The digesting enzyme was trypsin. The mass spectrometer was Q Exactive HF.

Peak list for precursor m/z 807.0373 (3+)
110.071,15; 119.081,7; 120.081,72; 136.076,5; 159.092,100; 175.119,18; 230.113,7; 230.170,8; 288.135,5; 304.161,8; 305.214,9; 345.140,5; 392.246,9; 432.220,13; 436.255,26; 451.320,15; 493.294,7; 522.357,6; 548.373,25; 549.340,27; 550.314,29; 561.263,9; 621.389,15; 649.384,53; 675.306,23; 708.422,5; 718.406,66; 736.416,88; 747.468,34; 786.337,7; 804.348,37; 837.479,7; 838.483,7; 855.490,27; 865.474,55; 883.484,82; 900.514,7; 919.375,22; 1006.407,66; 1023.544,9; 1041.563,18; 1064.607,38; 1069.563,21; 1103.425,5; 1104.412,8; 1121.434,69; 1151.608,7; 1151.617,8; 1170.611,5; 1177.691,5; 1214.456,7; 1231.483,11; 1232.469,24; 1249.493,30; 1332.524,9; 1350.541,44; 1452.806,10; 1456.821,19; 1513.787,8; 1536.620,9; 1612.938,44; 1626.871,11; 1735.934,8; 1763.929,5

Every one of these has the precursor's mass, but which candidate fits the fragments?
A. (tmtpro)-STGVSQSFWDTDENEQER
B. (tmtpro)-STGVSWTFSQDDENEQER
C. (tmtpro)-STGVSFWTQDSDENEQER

C - (tmtpro)-STGVSFWTQDSDENEQER.

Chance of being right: 0.99
Peak identities:
m/z 175.12: y_1
m/z 304.16: y_2
m/z 432.22: y_3
m/z 561.26: y_4
m/z 675.31: y_5
m/z 804.35: y_6
m/z 919.38: y_7
m/z 1006.41: y_8
m/z 1121.43: y_9
m/z 1249.49: y_10
m/z 1350.54: y_11
m/z 1536.62: y_12
m/z 392.25: b_1
m/z 493.29: b_2
m/z 550.31: b_3
m/z 649.38: b_4
m/z 736.42: b_5
m/z 883.48: b_6
m/z 1069.56: b_7
m/z 1170.61: b_8
m/z 786.34: y_6-H2O
m/z 1103.43: y_9-H2O
m/z 1104.41: y_9-NH3
m/z 1231.48: y_10-H2O
m/z 1232.47: y_10-NH3
m/z 1332.52: y_11-H2O
m/z 718.41: b_5-H2O
m/z 865.47: b_6-H2O
m/z 621.39: a_4
m/z 708.42: a_5
m/z 855.49: a_6
m/z 1041.56: a_7
m/z 230.11: internal TQ
m/z 288.14: internal WT
m/z 345.14: internal TQD
m/z 120.08: imm(F)
m/z 159.09: imm(W)
m/z 305.21: whole tag